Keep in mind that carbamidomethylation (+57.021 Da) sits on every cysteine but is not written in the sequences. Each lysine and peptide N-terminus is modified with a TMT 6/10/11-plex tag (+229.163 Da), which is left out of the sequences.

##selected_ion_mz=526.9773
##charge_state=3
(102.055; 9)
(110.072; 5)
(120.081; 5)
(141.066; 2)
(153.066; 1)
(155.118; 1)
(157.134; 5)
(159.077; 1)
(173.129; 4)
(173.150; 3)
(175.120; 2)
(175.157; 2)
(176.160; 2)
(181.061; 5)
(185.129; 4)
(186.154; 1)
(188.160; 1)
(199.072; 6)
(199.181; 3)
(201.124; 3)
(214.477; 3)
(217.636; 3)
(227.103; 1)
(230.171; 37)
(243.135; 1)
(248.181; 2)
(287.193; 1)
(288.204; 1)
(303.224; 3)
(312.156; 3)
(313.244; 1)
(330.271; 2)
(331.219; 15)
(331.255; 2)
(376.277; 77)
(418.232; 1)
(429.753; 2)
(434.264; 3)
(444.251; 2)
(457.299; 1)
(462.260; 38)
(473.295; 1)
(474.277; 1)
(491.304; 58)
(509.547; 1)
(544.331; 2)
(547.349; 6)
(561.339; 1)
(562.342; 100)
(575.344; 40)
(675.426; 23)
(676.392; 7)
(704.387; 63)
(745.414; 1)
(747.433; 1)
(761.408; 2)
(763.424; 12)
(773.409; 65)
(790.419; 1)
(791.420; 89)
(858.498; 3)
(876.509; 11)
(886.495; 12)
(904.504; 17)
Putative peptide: TMLESLIADK, probability 0.99
Theoretical neutral mass: 1577.9104 Da | Matched intensity: 91% | Bonds covered: 9 of 9 | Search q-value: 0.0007 | Observed mass: 1577.910 Da | Order not fixed by the main ion series: none
Identified fragments: {"102.055": "imm E", "157.134": "internal IA-CO", "173.129": "internal SL-CO", "185.129": "internal IA", "201.124": "internal SL", "230.171": "whole tag", "243.135": "internal LE", "303.224": "a(1)", "331.219": "b(1)", "376.277": "y(1)", "434.264": "a(2)", "444.251": "b(2)-H2O", "462.260": "b(2)", "473.295": "y(2)-H2O", "474.277": "y(2)-NH3", "491.304": "y(2)", "544.331": "y(3)-H2O", "547.349": "a(3)", "562.342": "y(3)", "575.344": "b(3)", "675.426": "y(4)", "676.392": "a(4)", "704.387": "b(4)", "763.424": "a(5)", "773.409": "b(5)-H2O", "791.420": "b(5)", "876.509": "a(6)", "886.495": "b(6)-H2O", "904.504": "b(6)"}

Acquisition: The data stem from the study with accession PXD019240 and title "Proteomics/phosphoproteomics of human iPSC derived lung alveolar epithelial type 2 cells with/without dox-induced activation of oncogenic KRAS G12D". The material is from Homo sapiens. Sample conditions: strain: iPSC line with NKX2-1 GFP and SFTPC tdTomato reporters; material: iPSC-derived alveolar epithelial type 2 cells; genotype: doxycycline-inducible KRAS G12D in AAVS1; extract: whole proteome; tmt mix: doxycycline vs vehicle. Digested with trypsin. Mass spectrometer: Q Exactive HF-X. Fragments with a clear isotope pattern were recalculated as singly charged ions.